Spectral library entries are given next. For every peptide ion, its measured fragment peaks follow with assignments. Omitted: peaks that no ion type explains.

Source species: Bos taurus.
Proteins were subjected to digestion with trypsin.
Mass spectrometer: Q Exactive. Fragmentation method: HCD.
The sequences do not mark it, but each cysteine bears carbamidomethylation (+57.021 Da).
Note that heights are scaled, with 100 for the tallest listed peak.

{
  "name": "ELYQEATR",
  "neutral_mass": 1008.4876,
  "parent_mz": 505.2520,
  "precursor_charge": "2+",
  "mz_array": [175.119, 215.139, 225.125, 243.134, 276.163, 292.128, 293.651, 347.204, 375.675, 384.189, 476.248, 496.249, 586.293, 587.280, 604.305, 767.369],
  "intensity_array": [41.4, 69.7, 14.4, 21.2, 12.1, 27.1, 19.5, 35.5, 14.3, 13.1, 92.2, 10.3, 9.8, 42.7, 83.6, 100.0],
  "ion": ["y1", "a2", "b2-H2O", "b2", "y2", "int(YQ)", "y5-H2O^2+", "y3", "y6-NH3^2+", "y6^2+", "y4", "p-H2O^2+", "y5-H2O", "y5-NH3", "y5", "y6"]
}
Confidence: 0.99

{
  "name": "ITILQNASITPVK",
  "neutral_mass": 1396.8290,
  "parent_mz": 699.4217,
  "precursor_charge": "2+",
  "mz_array": [147.113, 187.144, 197.128, 215.139, 310.212, 343.235, 829.475, 957.539, 1070.627],
  "intensity_array": [50.6, 25.2, 37.9, 100.0, 37.0, 25.7, 34.2, 34.9, 28.9],
  "ion": ["y1", "a2", "b2-H2O", "b2", "b3-H2O", "y3", "y8", "y9", "y10"]
}
Confidence: 0.99

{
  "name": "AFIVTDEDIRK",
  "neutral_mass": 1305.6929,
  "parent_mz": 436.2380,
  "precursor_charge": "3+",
  "mz_array": [147.113, 191.118, 219.113, 416.298, 438.725, 488.259, 531.322, 544.802, 775.402, 876.444, 975.503],
  "intensity_array": [39.6, 100.0, 24.8, 24.9, 47.2, 39.0, 9.7, 16.8, 27.6, 84.7, 16.2],
  "ion": ["y1", "a2", "b2", "y3", "y7^2+", "y8^2+", "y4", "y9^2+", "y6", "y7", "y8"]
}
Confidence: 0.99

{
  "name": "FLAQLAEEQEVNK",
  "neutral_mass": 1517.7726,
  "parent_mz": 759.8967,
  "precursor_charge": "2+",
  "mz_array": [147.113, 200.103, 201.124, 229.118, 233.165, 261.158, 313.187, 332.197, 360.226, 460.256, 489.263, 573.340, 585.297, 746.364, 875.410, 946.450, 1059.533, 1187.584, 1258.628],
  "intensity_array": [20.1, 26.4, 17.6, 31.3, 70.6, 75.3, 21.9, 20.7, 10.2, 17.9, 10.3, 16.1, 9.3, 22.3, 38.8, 100.0, 64.7, 12.8, 41.5],
  "ion": ["y1", "int(AQ)", "int(EV-CO)", "int(EV)", "a2", "b2", "int(LAQ)", "b3", "y3", "b4", "y4", "b5", "y10-H2O^2+", "y6", "y7", "y8", "y9", "y10", "b11"]
}
Confidence: 0.99